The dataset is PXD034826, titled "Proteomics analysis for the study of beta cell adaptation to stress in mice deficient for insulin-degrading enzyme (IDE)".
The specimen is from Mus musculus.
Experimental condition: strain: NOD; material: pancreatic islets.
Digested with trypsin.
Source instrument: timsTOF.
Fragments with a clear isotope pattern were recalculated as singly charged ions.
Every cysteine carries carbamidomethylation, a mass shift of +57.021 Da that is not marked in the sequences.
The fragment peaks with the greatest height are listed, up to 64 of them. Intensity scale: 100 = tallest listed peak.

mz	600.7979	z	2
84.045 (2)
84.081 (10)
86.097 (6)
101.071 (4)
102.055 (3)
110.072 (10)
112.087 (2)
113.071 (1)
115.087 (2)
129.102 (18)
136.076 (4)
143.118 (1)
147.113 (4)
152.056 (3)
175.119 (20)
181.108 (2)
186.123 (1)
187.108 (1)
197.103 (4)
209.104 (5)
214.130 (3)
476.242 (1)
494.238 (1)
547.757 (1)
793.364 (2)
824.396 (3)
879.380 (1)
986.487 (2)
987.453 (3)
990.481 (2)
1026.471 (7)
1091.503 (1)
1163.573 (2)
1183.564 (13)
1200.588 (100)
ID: GRYPNHSVDR, 90%
Elemental formula: C50H77N19O16
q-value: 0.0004
Source protein: Scaffold attachment factor B1 (Safb, D3YXK2)
Residues: 777-786
Observed mass: 1199.581 Da
Peak annotations: 110.072 imm(H), 112.087 imm(R-NH3), 136.076 imm(Y), 175.119 y1, 197.103 b2-NH3, 214.130 b2, 476.242 y4, 494.238 y8^2, 824.396 y7, 987.453 y8, 1026.471 b9, 1200.588 prec